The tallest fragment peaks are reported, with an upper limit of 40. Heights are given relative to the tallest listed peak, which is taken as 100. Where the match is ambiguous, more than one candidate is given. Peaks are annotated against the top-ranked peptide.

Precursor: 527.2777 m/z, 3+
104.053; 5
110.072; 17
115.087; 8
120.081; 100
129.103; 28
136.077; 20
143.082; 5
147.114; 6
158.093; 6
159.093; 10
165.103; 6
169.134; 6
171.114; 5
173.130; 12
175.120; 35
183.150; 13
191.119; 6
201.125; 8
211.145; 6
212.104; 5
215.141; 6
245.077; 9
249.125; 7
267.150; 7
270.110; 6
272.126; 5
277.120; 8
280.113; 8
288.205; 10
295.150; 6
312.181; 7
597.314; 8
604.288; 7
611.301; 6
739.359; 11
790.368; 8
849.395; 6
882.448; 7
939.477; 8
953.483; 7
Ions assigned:
imm H: 110.072
y1-NH3: 158.093
b2: 171.114
y1: 175.120
y5: 597.314
y8: 882.448
y9: 953.483
What it could be:
1. IGVDELAGLDGVHER: 0.80
Precursor neutral mass: 1578.811 Da

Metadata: The study's record names Rattus norvegicus and Clonorchis sinensis. For digestion, trypsin was used. Instrument used: LTQ Orbitrap Elite.